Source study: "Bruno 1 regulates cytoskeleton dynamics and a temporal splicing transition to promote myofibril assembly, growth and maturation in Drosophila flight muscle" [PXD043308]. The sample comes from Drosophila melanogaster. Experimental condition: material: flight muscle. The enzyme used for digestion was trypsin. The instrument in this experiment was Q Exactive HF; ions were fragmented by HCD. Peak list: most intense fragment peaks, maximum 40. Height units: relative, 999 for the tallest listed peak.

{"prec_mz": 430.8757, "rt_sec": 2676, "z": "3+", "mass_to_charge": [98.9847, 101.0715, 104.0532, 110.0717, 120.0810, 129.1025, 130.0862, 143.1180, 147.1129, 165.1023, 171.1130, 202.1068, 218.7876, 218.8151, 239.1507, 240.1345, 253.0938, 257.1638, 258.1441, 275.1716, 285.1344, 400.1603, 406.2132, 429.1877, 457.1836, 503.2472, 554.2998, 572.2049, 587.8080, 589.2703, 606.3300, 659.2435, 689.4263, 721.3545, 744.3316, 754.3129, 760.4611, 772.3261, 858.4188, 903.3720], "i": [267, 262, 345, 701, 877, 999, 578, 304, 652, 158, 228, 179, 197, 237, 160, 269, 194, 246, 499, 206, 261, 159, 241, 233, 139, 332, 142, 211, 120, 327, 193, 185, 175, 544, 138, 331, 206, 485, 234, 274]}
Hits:
- LGDFHDSLMQK	almost certain
Modified residues: none; Formula: C56H87N15O18S; Precursor error: -1.7 ppm; Matched intensity: 74%; Bond coverage: 10 of 10; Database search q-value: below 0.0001; Species: Drosophila melanogaster; Measured neutral mass: 1289.605 Da
Peak annotations:
imm Q: 101.07
imm M: 104.05
imm H: 110.07
imm F: 120.08
y1-H2O: 129.10
y1-NH3: 130.09
a2: 143.12
y1: 147.11
b2: 171.11
internal HD: 253.09
a3: 258.14
y2: 275.17
internal FH: 285.13
internal DFH: 400.16
y3: 406.21
internal GDFH: 457.18
y8++: 503.25
y10++: 589.27
y5: 606.33
y6: 721.35
a7: 744.33
b7-H2O: 754.31
b7: 772.33
y7: 858.42